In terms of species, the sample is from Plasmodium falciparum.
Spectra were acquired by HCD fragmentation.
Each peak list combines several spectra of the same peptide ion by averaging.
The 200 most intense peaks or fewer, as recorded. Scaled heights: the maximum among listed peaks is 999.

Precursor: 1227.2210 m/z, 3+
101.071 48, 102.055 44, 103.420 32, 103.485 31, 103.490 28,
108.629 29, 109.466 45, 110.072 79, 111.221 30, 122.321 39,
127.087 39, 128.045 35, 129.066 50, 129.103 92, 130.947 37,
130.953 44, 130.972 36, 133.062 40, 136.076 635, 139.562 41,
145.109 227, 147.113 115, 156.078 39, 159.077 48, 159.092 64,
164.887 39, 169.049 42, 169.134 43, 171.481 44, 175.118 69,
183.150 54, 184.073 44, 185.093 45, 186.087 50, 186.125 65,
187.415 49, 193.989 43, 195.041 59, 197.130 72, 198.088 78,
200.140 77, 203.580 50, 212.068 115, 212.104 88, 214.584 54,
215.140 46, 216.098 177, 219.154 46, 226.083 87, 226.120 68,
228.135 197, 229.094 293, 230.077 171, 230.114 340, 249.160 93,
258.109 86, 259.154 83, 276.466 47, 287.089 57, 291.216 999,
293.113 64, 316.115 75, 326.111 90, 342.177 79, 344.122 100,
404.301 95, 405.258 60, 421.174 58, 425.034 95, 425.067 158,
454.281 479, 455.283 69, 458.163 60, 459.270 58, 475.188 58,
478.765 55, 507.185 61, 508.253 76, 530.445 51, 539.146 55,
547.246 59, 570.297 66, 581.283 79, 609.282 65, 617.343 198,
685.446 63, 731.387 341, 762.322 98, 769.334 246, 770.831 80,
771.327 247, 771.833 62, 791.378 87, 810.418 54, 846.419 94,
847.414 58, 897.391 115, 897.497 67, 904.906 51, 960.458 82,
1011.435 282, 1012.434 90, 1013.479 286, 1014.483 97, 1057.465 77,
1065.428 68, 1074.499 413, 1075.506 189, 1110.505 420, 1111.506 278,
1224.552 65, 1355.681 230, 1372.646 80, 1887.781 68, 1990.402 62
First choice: (itraq4)-FSENM(ox)QNVNDNSYIYEQAANINNDNYYK(itraq4)
Est. probability: 0.99
Modifications: an iTRAQ 4-plex tag on the N-terminus, oxidation on M5 and an iTRAQ 4-plex tag on K28; Formula: C153[13C]6H231N41[15N]2O56S; Theoretical neutral mass: 3678.6413 Da; Matched intensity: 56%
Ion assignments:
mz,ion
101.071,imm Q
102.055,imm E
136.076,imm Y
145.109,intact tag
186.087,int(AN)
200.140,int(NI-CO)
228.135,int(NI)
229.094,int(NN)
230.077,int(ND)
230.114,int(EQ-CO)
258.109,int(EQ)
291.216,y1
293.113,int(YE)
342.177,int(QNV)
344.122,int(NDN)
421.174,int(YEQ)
454.281,y2
455.283,y2 iso1
458.163,int(NNDN)
507.185,int(NDNY)
508.253,b3
617.343,y3
731.387,y4
769.334,b5
846.419,y5
847.414,y5 iso1
897.391,b6
960.458,y6
1011.435,b7
1012.434,b7 iso1
1057.465,y7-NH3
1074.499,y7
1075.506,y7 iso1
1110.505,b8
1111.506,b8 iso1
1224.552,b9